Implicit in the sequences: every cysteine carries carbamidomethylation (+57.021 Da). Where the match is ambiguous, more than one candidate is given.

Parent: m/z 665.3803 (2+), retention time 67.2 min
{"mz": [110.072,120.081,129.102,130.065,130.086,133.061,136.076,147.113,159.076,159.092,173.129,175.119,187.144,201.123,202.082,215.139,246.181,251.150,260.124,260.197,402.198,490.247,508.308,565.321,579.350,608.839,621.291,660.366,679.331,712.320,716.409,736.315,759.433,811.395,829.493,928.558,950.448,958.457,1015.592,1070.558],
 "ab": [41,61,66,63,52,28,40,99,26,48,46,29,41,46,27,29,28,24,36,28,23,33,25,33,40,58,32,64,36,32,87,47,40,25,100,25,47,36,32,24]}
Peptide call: LSNSVLHATFLK
Reliability: 0.99
Not ruled out: none
Formula: C61H100N16O17; Theoretical neutral mass: 1328.7452 Da; Precursor error: +0.6 ppm; Share of listed intensity explained: 55%; From protein: Thioredoxin (A0A0F7SQ20); Position in protein: 87-98; Species: Phaffia rhodozyma
Annotation:
147.11,y1
260.20,y2
508.31,y4
579.35,y5
716.41,y6
829.49,y7
928.56,y8
1015.59,y9
565.32,y10++
608.84,y11++
201.12,b2
402.20,b4
1070.56,b10
129.10,y1-H2O
130.09,y1-NH3
173.13,a2
202.08,internal-SN
251.15,internal-LH
110.07,Imm-H
120.08,Imm-F

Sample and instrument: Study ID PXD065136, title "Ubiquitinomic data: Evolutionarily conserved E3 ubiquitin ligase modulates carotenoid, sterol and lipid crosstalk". The sample under study is from Phaffia rhodozyma. Sample details: strain: CBS 6938; material: cells; time: 12 h culture; extract: K-ε-GG ubiquitin remnant peptide enrichment. The proteins underwent trypsin digestion. Note that the data were acquired on Q Exactive HF-X with HCD fragmentation.